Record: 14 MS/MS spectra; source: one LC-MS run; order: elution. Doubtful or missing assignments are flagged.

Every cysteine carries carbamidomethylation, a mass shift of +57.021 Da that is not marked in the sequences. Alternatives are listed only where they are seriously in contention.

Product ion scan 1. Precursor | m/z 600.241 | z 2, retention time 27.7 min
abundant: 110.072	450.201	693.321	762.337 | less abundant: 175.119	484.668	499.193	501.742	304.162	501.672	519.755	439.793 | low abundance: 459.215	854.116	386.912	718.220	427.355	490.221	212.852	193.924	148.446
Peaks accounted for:
175.119,y1+ +R
304.162,y2+ +E
693.321,y5+ +PYE
499.193,y7++ +HS(+79.97)
762.337,y6-H3PO4+
450.201,y7-H3PO4++
110.072,imm. H
Matches:
- TTHS(+79.97)PYEER | 98%

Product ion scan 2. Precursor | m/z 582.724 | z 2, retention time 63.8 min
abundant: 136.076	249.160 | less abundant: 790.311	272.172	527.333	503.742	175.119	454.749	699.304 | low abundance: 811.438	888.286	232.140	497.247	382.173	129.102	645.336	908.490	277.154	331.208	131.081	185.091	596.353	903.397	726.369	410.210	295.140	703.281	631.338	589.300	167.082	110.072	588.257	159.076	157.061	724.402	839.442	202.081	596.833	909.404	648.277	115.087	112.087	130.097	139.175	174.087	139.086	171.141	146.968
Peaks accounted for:
175.119,y1+ +R
272.172,y2+ +P
888.286,y7+
277.154,b2+ +YL
588.257,y5-H3PO4+
703.281,y6-H3PO4+
790.311,y7-H3PO4+
903.397,y8-H3PO4+
249.160,a2+
112.087,imm. R-NH3
136.076,imm. Y
Matches:
- YLSDSCS(+79.97)PR | 65%
- YLSDS(+79.97)CSPR | 30%

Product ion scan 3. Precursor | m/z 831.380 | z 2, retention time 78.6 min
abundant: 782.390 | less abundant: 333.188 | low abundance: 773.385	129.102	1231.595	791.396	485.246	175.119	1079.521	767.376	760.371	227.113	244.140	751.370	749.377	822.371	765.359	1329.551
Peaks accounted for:
175.119,y1+ +R
333.188,y3+ +GT
749.377,y7+
1079.521,y11+
244.140,b2+ +SR
227.113,b2-NH3+
485.246,b5-H3PO4+
1231.595,b13-H3PO4+
782.390,prec-H3PO4++
822.371,prec-H2O++
Matches:
- SRTAS(+79.97)GSSVTSLDGTR | 50%
- SRT(+79.97)ASGSSVTSLDGTR | 30%
- something else | 20%

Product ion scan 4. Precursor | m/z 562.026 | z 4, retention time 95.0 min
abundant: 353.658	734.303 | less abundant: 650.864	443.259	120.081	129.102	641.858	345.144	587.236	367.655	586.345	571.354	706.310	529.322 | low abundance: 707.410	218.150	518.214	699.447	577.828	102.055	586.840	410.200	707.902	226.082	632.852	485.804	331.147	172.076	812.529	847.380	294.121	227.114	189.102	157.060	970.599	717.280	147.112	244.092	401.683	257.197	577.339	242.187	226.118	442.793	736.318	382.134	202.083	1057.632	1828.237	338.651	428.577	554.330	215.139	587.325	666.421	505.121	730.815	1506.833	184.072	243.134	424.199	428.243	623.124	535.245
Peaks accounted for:
147.112,y1+ +K
218.150,y2+ +A
443.259,y4+ +PQ
571.354,y5+ +K
699.447,y6+ +K
812.529,y7+ +L
970.599,y9+ +SA
485.804,y9++
1057.632,y10+ +S
529.322,y10++
586.345,y11++ +N
650.864,y12++ +E
707.410,y13++ +I
518.214,b4+
717.280,b12++
129.102,y1-H2O+
554.330,y5-NH3+
577.339,y11-H2O++
577.828,y11-NH3++
641.858,y12-H2O++
227.114,b2-NH3+
587.236,b5-H3PO4+
294.121,b5-H3PO4++
734.303,b6-H3PO4+
367.655,b6-H3PO4++
847.380,b7-H3PO4+
424.199,b7-H3PO4++
184.072,int(NS-H2O)
202.083,int(NS)
215.139,int(IE-CO)
226.082,int(EN-H2O)
226.118,int(PQ)
242.187,int(LK)
243.134,int(IE)
244.092,int(EN)
257.197,int(KK)
102.055,imm. E
120.081,imm. F
Matches:
- SRCNS(+79.97)FIENSSALKKPQAK | 98%

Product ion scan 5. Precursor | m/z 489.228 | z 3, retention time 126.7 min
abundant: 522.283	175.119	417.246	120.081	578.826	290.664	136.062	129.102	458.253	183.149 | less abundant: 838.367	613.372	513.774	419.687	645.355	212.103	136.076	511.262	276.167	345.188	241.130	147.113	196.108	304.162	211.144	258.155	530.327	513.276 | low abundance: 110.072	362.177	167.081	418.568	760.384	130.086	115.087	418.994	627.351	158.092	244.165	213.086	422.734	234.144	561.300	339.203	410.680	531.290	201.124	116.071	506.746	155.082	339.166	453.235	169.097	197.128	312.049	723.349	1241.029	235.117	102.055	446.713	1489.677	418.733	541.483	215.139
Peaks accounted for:
175.119,y1+ +R
304.162,y2+ +E
417.246,y3+ +L
530.327,y4+ +I
645.355,y5+ +D
760.384,y6+ +D
258.155,b2+ +TR
345.188,b3+ +S
158.092,y1-NH3+
627.351,y5-H2O+
241.130,b2-NH3+
511.262,b5-H3PO4+
723.349,b7-H3PO4+
362.177,b7-H3PO4++
838.367,b8-H3PO4+
419.687,b8-H3PO4++
102.055,imm. E
Matches:
- TRSPS(+79.97)PDDILER | 98%

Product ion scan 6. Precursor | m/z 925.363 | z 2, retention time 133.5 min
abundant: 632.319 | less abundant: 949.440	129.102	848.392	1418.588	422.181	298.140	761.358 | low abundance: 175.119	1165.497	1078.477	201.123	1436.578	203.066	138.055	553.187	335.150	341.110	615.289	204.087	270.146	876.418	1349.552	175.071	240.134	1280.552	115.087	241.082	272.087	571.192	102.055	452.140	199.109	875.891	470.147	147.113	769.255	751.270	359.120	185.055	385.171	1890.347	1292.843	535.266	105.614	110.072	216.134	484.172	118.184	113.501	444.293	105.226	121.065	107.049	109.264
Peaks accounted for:
175.119,y1+ +R
335.150,y2+ +C
422.181,y3+ +S
535.266,y4+ +L
632.319,y5+ +P
761.358,y6+ +E
848.392,y7+ +S
949.440,y8+ +T
1078.477,y9+ +E
1280.552,y11+ +DS
203.066,b2+ +DS
615.289,y5-NH3+
1349.552,y12-H3PO4+
1436.578,y13-H3PO4+
185.055,b2-H2O+
298.140,b3-H2O+
385.171,b4-H2O+
175.071,a2+
201.123,int(SI)
102.055,imm. E
Matches:
- DSISS(+79.97)DSETSEPLSCR | 60%
- DSIS(+79.97)SDSETSEPLSCR | 35%

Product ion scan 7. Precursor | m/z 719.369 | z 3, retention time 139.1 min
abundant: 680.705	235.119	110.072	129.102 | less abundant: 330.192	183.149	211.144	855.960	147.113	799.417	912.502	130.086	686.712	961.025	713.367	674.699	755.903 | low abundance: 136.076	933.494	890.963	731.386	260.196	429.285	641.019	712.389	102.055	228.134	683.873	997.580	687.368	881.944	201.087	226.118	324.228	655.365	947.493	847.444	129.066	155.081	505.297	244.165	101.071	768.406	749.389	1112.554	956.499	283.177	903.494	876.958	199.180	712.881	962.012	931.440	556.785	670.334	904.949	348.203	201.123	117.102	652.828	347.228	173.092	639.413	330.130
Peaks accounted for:
147.113,y1+ +K
260.196,y2+ +L
347.228,y3+ +S
505.297,y5+ +TG
904.949,y18++
235.119,b2+ +HP
348.203,b3+ +L
749.389,b8+
129.102,y1-H2O+
130.086,y1-NH3+
997.580,y10-H2O+
655.365,y13-H3PO4++
683.873,y14-H3PO4++
712.389,y15-H3PO4++
755.903,y16-H3PO4++
799.417,y17-H3PO4++
855.960,y18-H3PO4++
912.502,y19-H3PO4++
961.025,y20-H3PO4++
330.192,b3-H2O+
731.386,b8-H2O+
956.499,b10-H2O+
686.712,prec-H3PO4+++
713.367,prec-H2O+++
155.081,int(GP)
183.149,int(PL-CO)
201.123,int(LS)
211.144,int(PL)
226.118,int(PQ)
324.228,int(PLL)
101.071,imm. Q
110.072,imm. H
Matches:
- HPLLSSGGPQS(+79.97)PLRGSTGSLK | 50%
- HPLLSSGGPQSPLRGS(+79.97)TGSLK | 45%

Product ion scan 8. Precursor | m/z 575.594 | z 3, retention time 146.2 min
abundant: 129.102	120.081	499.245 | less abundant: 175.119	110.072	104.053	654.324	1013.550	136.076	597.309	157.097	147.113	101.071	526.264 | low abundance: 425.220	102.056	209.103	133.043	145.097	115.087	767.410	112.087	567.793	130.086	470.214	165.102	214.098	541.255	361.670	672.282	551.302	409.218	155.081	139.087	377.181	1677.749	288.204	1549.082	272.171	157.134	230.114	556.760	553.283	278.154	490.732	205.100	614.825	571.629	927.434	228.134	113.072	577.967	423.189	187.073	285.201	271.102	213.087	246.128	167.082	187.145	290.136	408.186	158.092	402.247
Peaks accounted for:
147.113,y1+ +K
278.154,y2+ +M
425.220,y3+ +F
553.283,y4+ +Q
654.324,y5+ +T
767.410,y6+ +I
927.434,y7+ +C
285.201,b2+ +RK
129.102,y1-H2O+
130.086,y1-NH3+
377.181,int(TQF)
101.071,imm. Q
104.053,imm. M
112.087,imm. R-NH3
120.081,imm. F
133.043,imm. C(cam)
Matches:
- RKSAGS(+79.97)MCITQFMK | 50%
- RKS(+79.97)AGSMCITQFMK | 50%

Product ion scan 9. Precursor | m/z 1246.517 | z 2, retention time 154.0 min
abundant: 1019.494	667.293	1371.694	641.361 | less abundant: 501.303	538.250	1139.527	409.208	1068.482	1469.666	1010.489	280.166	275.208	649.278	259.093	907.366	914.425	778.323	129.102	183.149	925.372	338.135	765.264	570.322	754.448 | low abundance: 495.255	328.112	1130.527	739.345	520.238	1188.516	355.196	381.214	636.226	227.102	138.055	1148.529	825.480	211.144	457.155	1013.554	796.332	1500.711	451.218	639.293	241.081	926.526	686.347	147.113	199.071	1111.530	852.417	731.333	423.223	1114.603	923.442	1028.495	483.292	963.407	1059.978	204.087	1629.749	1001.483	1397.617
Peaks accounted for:
147.113,y1+ +K
275.208,y2+ +K
501.303,y4+ +PE
739.345,y6+ +AS(+79.97)
852.417,y7+ +I
923.442,y8+ +A
1111.530,y10+ +ST
1469.666,y13+ +PCT
259.093,b2+ +EE
636.226,b5+ +PLS(+79.97)
765.264,b6+ +E
129.102,y1-H2O+
483.292,y4-H2O+
570.322,y5-H3PO4+
641.361,y6-H3PO4+
754.448,y7-H3PO4+
825.480,y8-H3PO4+
926.526,y9-H3PO4+
1013.554,y10-H3PO4+
1114.603,y11-H3PO4+
1371.694,y13-H3PO4+
686.347,y13-H3PO4++
1500.711,y14-H3PO4+
1629.749,y15-H3PO4+
963.407,y17-H3PO4++
1068.482,y19-H3PO4++
241.081,b2-H2O+
338.135,b3-H2O+
451.218,b4-H2O+
538.250,b5-H3PO4+
667.293,b6-H3PO4+
796.332,b7-H3PO4+
925.372,b8-H3PO4+
183.149,int(PL-CO)
211.144,int(PL)
227.102,int(EP)
355.196,int(PEK)
Matches:
- EEPLS(+79.97)EEEPCTSTAIAS(+79.97)PEKK | 99%

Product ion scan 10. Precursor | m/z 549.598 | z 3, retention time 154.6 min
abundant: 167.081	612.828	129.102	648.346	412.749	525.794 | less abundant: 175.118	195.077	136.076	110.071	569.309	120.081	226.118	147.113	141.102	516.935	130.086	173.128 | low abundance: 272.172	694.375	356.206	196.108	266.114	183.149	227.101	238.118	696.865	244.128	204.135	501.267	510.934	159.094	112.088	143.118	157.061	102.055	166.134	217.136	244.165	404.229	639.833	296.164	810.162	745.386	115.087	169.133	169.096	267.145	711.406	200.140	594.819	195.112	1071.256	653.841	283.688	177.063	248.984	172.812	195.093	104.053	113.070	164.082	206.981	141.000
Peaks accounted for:
175.118,y1+ +R
272.172,y2+ +P
711.406,y5+ +PWR
356.206,y5++
412.749,y6++ +L
525.794,y8++ +PE
569.309,y9++ +S
612.828,y10++ +S
648.346,y11++ +A
696.865,y12++ +P
694.375,y5-NH3+
404.229,y6-NH3++
639.833,y11-NH3++
157.061,b2-H3PO4+
516.935,prec-H3PO4+++
141.102,int(PA-CO)
169.096,int(PA)
227.101,int(PE)
102.055,imm. E
112.088,imm. R-NH3
159.094,imm. W
Matches:
- SS(+79.97)PASSPELPWRPR | 65%
- S(+79.97)SPASSPELPWRPR | 25%

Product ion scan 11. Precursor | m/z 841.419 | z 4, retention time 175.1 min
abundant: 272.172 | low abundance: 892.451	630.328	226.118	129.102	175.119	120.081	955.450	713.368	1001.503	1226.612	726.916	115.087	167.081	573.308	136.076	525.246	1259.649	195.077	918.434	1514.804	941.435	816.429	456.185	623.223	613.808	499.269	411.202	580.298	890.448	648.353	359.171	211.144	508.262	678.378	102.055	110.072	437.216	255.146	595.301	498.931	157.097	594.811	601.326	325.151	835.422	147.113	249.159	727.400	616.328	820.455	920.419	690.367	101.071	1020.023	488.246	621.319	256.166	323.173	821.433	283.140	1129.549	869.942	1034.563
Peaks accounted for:
175.119,y1+ +R
272.172,y2+ +P
488.246,y4+ +TD
601.326,y5+ +I
816.429,y7+ +SQ
1001.503,y9+ +GQ
1129.549,y10+ +Q
1226.612,y11+ +P
613.808,y11++
157.097,b2+ +VG
256.166,b3+ +V
1514.804,b15+
255.146,y2-NH3+
1020.023,b20-H3PO4++
129.102,a2+
226.118,int(PQ)
283.140,int(PQG)
323.173,int(PPQ)
359.171,int(PFN)
411.202,int(PQGQ)
437.216,int(PPQN)
623.223,int(PS(+79.97)PFN)
690.367,int(PPQNPR)
101.071,imm. Q
120.081,imm. F
Matches:
- VGVPPQNPRPSLNSAPS(+79.97)PFNPQGQSQITDPR | 85%
- something else | 15%

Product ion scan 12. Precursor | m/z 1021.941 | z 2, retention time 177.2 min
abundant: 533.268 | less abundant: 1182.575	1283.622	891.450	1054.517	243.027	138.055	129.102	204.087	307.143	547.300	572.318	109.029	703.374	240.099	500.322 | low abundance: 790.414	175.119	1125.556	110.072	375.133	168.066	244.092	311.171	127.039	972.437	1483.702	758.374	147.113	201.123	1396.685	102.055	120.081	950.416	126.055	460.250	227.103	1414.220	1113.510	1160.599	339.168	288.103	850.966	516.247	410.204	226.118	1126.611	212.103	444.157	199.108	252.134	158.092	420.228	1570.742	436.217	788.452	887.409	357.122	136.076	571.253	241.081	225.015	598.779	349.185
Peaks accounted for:
175.119,y1+ +R
349.185,y3+ +SS
436.217,y4+ +S
533.268,y5+ +P
703.374,y7+ +GI
790.414,y8+ +S
891.450,y9+ +T
1054.517,y10+ +Y
1125.556,y11+ +A
1182.575,y12+ +G
1283.622,y13+ +T
158.092,y1-NH3+
516.247,y5-NH3+
244.092,b3-H2O+
375.133,b4-H2O+
201.123,int(SL)
136.076,imm. Y
Matches:
- SSSMS(+79.97)SLTGAYTSGIPSSSR | 30%
- SSS(+79.97)MSSLTGAYTSGIPSSSR | 25%
- S(+79.97)SSMSSLTGAYTSGIPSSSR | 20%
- SS(+79.97)SMSSLTGAYTSGIPSSSR | 15%
- something else | 10%

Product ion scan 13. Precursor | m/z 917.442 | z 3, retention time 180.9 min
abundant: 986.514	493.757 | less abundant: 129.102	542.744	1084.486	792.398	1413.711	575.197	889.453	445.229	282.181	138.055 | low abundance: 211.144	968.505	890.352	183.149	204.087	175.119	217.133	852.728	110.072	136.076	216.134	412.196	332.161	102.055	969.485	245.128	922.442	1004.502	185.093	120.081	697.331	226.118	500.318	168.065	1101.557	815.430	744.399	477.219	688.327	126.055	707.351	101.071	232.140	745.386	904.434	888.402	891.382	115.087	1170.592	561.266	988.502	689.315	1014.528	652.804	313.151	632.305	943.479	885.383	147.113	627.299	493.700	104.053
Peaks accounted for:
175.119,y1+ +R
232.140,y2+ +G
1084.486,y10+
542.744,y10++
216.134,b2+ +SK
922.442,b10+
627.299,b13++ +PFS
792.398,y8-H3PO4+
889.453,y9-H3PO4+
445.229,y9-H3PO4++
986.514,y10-H3PO4+
493.757,y10-H3PO4++
904.434,b10-H2O+
697.331,b15-H2O++
183.149,int(LP-CO)
211.144,int(LP)
217.133,int(PF-CO)
245.128,int(PF)
282.181,int(ALP)
332.161,int(PFS)
561.266,int(PFSSAA)
120.081,imm. F
136.076,imm. Y
Matches:
- SKVSSSSGTTPFSSAAALPPGS(+79.97)YASLGR | 45%
- SKVSSSSGTTPFSSAAALPPGSYAS(+79.97)LGR | 45%

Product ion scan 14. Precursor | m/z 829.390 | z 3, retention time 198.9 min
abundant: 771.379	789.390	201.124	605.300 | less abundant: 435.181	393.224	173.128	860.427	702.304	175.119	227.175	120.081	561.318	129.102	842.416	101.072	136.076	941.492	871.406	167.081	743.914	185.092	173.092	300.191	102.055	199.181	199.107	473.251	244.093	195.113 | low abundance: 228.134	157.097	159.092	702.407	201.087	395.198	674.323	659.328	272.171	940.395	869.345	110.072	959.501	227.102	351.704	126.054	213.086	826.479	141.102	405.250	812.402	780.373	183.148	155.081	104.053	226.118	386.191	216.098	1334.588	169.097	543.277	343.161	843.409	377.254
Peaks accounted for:
175.119,y1+ +R
393.224,y3+ +AF
605.300,y5+ +PD
869.345,y7+ +PS(+79.97)
435.181,y7++
940.395,y8+ +A
201.124,b2+ +SL
300.191,b3+ +V
543.277,b5+ +QD
674.323,y6-H3PO4+
771.379,y7-H3PO4+
386.191,y7-H3PO4++
842.416,y8-H3PO4+
941.492,y9-H3PO4+
173.128,a2+
141.102,int(AP-CO)
169.097,int(AP)
185.092,int(PD-CO)
213.086,int(PD)
216.098,int(TN)
228.134,int(VQ)
244.093,int(QD)
343.161,int(VQD)
101.072,imm. Q
120.081,imm. F
Matches:
- SLVQDSLSTNSSDLVAPS(+79.97)PDAFR | 98%

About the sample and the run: The analysed material came from Homo sapiens. Phosphoproteomics of human multiple myeloma cell lines to study RAS-related signaling. Here two lines, MM.1S and AMO-1, are profiled in three biological replicates each, label-free. Cells lysed in guanidine HCl, trypsin digested, desalted on C18, phosphopeptides enriched by Fe3+-IMAC; nanoLC 3.5 h gradient on C18, Q Exactive Plus, data-dependent HCD, label-free. The sample: health: multiple myeloma; strain: AMO-1; extract: phosphopeptide enrichment (Fe3+-IMAC). Proteolysis: trypsin. Fragment spectra were generated by HCD and measured on Q Exactive Plus.